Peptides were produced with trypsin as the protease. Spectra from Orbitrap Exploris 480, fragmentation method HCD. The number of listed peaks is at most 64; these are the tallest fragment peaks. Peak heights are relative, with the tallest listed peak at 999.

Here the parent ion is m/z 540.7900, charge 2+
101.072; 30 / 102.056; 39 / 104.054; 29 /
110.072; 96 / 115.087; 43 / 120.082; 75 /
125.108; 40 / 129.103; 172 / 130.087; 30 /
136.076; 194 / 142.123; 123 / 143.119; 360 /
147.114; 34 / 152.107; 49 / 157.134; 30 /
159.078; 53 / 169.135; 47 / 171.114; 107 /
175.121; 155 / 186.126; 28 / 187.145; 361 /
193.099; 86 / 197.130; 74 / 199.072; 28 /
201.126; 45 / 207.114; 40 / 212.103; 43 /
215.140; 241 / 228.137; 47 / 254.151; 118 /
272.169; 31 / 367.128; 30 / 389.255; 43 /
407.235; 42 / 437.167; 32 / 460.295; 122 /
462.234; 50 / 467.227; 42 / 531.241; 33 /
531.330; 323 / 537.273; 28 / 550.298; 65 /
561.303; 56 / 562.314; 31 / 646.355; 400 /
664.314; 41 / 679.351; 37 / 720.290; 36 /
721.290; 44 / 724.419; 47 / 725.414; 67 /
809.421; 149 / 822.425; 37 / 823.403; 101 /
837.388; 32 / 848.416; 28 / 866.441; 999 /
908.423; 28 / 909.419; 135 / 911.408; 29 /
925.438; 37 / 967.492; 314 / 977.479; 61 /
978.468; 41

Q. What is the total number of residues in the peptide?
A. 10 residues long.

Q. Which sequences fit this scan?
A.
#1 LTGYDAATLR (99%)

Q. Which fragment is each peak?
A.
mz,ion
136.076,Imm-Y
159.078,int. TG
175.121,y1
187.145,a2
197.130,b2-H2O
215.140,b2
254.151,b3-H2O
389.255,y3
437.167,int. TGYD
460.295,y4
531.330,y5
646.355,y6
809.421,y7
866.441,y8
967.492,y9

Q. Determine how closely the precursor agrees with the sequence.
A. Calc. m/z 540.7878, error +4.0 ppm.

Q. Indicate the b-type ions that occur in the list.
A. b2.

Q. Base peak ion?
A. Peak at m/z 866.441, assigned y8: the last 8 residues (GYDAATLR), charge 1+.

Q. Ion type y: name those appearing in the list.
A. y1, y3, y4, y5, y6, y7, y8 and y9.